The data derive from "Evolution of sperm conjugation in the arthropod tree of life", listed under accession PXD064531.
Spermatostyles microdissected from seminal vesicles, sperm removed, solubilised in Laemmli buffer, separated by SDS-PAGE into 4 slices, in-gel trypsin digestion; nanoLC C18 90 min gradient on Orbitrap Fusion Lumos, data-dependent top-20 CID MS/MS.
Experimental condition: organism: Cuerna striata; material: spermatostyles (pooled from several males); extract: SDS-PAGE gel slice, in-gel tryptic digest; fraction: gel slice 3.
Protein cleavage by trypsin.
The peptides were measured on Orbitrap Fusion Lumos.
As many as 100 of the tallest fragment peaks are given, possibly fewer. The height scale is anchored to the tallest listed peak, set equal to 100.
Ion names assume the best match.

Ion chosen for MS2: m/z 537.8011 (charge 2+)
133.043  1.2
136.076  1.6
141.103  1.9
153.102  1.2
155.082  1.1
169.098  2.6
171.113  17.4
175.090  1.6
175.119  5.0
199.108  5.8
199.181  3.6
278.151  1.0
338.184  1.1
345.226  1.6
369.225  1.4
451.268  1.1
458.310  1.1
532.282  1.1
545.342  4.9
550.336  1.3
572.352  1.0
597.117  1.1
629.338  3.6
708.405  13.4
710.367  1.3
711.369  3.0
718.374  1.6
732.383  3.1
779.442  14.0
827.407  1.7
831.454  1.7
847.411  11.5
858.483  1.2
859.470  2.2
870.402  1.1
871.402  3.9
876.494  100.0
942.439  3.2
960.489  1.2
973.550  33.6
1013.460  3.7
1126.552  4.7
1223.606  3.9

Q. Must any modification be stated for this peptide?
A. None to report.

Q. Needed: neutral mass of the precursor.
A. Neutral mass: 1073.588 Da; formula: (m/z − 1.00728) × 2.

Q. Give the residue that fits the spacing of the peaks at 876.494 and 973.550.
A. The gap equals 97.056 and corresponds to proline (P), which has a residue mass of 97.053.

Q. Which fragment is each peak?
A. {"y8": 876.494, "y9": 973.550, "a2": 171.113, "y7": 779.442, "y6": 708.405, "b2": 199.108, "y1": 175.119, "y5": 545.342, "int(PA)": 169.098, "y8-NH3": 859.470, "int(PA-CO)": 141.103, "Y immonium": 136.076, "y3": 345.226, "y8-H2O": 858.483, "y4": 458.310, "b3-H2O": 278.151}

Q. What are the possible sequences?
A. TPPAYSLGIR
ID confidence: 99%
Competing matches: none